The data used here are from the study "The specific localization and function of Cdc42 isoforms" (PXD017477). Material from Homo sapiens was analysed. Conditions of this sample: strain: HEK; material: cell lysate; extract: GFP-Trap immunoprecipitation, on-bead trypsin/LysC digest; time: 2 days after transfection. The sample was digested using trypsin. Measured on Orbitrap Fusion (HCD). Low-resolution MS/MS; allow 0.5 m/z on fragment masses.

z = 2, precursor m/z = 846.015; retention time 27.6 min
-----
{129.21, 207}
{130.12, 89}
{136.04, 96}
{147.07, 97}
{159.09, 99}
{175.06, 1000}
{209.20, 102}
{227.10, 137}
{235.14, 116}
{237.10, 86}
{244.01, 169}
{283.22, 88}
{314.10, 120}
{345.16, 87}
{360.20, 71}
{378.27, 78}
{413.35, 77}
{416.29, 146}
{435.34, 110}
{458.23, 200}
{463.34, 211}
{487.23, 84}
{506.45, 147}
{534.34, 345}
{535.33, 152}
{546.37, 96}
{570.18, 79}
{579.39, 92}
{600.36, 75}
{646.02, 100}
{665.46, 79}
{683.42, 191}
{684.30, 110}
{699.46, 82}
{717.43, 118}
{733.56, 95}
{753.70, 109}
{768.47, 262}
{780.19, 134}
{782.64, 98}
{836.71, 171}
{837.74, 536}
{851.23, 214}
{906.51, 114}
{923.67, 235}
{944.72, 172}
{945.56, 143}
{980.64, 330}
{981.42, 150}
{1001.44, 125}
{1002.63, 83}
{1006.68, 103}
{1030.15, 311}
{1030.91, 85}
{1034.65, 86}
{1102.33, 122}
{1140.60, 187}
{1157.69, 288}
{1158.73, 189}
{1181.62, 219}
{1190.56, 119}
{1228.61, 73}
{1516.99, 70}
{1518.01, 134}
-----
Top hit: ILVHAPHPPLSVVRR
Posterior probability: 99%
Molecular formula: C78H131N25O17
Matched intensity: 39%
Bond coverage: 6 of 14
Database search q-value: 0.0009
Protein: Ras GTPase-activating-like protein IQGAP3 (IQGAP3, Q86VI3)
Location: 842-856
Measured neutral mass: 1690.015 Da
Order not shown by the fragments: P6-H7, P8-R14
What each peak is: y1 at 175.06, b2-18 at 209.20, b2 at 227.10, y2-17 at 314.10, y3-17 at 413.35, a4 at 435.34, b4 at 463.34, a5 at 506.45, b5 at 534.34, b5 M+1 at 535.33, y10(2+) at 579.39, y12(2+) at 683.42, b7 at 768.47, y8-17 at 906.51, y8 at 923.67, y10 at 1157.69, y10 M+1 at 1158.73, y11 at 1228.61, b14 at 1516.99